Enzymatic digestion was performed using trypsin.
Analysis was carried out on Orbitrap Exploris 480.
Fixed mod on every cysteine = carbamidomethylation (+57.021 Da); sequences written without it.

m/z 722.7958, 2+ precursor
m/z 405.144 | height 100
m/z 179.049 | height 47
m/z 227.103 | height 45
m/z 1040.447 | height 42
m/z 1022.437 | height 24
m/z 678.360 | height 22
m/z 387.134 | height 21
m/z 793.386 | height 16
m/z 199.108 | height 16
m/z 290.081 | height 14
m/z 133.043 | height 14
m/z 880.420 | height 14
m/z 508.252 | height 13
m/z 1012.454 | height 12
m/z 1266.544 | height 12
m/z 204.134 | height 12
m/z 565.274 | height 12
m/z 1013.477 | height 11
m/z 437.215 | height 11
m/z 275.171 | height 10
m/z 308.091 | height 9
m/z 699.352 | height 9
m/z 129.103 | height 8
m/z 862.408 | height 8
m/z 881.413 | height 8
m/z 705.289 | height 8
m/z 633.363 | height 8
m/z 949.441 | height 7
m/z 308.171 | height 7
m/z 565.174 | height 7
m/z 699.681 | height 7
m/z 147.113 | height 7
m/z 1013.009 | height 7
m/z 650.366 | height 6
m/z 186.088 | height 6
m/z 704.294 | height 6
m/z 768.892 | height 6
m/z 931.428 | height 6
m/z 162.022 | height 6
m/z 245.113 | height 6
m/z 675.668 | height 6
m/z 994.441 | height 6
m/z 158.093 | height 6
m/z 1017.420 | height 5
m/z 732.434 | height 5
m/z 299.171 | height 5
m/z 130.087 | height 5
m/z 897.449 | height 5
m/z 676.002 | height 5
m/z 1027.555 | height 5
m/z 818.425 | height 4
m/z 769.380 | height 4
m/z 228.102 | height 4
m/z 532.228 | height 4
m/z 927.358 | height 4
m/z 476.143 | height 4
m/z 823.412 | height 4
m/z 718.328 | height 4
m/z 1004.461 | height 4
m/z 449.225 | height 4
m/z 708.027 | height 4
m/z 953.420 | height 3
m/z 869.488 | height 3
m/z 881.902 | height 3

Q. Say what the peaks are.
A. {"179.049": "y1+", "308.091": "y2+", "405.144": "y3+", "565.174": "y4+", "308.171": "b3+", "437.215": "b4+", "508.252": "b5+", "565.274": "b6+", "678.360": "b7+", "793.386": "b8+", "880.420": "b9+", "1040.447": "b10+", "1266.544": "b12+", "290.081": "y2-H2O+", "387.134": "y3-H2O+", "862.408": "b9-H2O+", "1022.437": "b10-H2O+", "650.366": "a7+", "1012.454": "a10+", "199.108": "internal PE-CO", "227.103": "internal PE", "133.043": "C(cam) immonium"}

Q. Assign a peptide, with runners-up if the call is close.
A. LGHEAGIDSCPEC [99%]

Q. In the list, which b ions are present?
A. b3, b4, b5, b6, b7, b8, b9, b10 and b12.

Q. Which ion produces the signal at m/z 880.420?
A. The ion b9+ gives the peak at m/z 880.420; it corresponds to the first 9 residues (LGHEAGIDS), charge 1+.